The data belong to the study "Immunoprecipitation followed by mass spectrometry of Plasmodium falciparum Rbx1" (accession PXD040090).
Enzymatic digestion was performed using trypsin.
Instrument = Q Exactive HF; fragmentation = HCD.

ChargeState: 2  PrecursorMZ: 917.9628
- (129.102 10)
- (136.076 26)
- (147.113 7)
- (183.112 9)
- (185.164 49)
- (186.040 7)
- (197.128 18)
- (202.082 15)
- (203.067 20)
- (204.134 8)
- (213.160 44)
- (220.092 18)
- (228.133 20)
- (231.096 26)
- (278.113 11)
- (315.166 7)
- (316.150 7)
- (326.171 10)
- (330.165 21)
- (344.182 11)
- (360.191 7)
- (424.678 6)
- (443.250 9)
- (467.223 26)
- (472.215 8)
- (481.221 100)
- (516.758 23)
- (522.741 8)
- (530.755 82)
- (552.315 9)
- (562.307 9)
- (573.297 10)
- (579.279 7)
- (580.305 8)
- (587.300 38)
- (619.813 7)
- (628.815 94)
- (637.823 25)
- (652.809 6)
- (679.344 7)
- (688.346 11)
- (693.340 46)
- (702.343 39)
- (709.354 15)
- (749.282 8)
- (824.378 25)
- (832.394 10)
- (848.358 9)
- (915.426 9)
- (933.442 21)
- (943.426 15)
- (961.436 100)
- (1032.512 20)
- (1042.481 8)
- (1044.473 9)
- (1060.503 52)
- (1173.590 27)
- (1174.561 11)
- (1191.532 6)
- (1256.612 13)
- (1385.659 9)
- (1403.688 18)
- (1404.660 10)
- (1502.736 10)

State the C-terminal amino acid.
S = serine.

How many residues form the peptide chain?
16 residues long.

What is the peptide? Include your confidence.
VLETHEDHVITEVLNS (99%)

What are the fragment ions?
mz,ion
961.44,b8
481.22,b8^2+
628.82,b11-H2O^2+
530.76,b9^2+
1060.50,b9
185.16,a2
693.34,b12-H2O^2+
213.16,b2
702.34,b12^2+
587.30,b10^2+
1173.59,b10
231.10,ET internal
824.38,b7
637.82,b11^2+
933.44,a8
330.17,TEV internal
1032.51,a9
228.13,LN internal
203.07,y2-NH3
1403.69,b12
220.09,y2
202.08,y2-H2O
709.35,b6
943.43,b8-H2O
1256.61,b11-H2O
344.18,LET internal
1502.74,b13
326.17,LET-H2O internal
552.32,a5
1385.66,b12-H2O
443.25,b4
580.31,b5
472.22,b8-H2O^2+
315.17,y3-H2O
316.15,y3-NH3